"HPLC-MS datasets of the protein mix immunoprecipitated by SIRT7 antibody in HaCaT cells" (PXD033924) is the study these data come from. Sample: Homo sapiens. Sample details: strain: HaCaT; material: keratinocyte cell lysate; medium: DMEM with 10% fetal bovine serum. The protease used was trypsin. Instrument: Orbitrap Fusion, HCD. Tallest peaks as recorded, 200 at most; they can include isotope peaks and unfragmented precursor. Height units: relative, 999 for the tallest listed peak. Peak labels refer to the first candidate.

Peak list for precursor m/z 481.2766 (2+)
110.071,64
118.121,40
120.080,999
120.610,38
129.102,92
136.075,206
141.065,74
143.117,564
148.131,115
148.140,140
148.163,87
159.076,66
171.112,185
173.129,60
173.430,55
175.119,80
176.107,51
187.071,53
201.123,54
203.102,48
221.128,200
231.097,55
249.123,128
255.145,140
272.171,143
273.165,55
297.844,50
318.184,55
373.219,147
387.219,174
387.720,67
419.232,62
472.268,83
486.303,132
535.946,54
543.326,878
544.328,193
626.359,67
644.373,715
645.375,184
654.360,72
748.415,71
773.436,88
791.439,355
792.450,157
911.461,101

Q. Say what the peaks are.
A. 175.119 (y1 +R) | 272.171 (y2 +P) | 373.219 (y3 +T) | 486.303 (y4 +L) | 543.326 (y5 +G) | 644.373 (y6 +T) | 791.439 (y7 +F) | 171.112 (b2 +GL) | 318.184 (b3 +F) | 419.232 (b4 +T) | 255.145 (y2-NH3) | 626.359 (y6-H2O) | 773.436 (y7-H2O) | 387.219 (y7-H2O++) | 143.117 (a2) | 472.268 (prec-H2O++) | 141.065 (int. TG-H2O) | 159.076 (int. TG) | 221.128 (int. FT-CO) | 249.123 (int. FT) | 120.080 (immonium F) | 387.720 (y7-H2O++ isotope) | 544.328 (y5 isotope) | 645.375 (y6 isotope) | 792.450 (y7 isotope)

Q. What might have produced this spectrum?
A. GLFTGLTPR
Reliability: confident, 99%

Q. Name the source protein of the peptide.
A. Mitochondrial carrier homolog 2 (MTCH2, Q9Y6C9), residues 69 to 77.

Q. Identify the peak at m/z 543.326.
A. m/z 543.326 is due to y5, that is, the last 5 residues (GLTPR), charge 1+.

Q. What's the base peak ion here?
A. At m/z 120.080: immonium F, corresponding to the immonium ion of phenylalanine.

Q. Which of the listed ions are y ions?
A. y1, y2, y3, y4, y5, y6 and y7.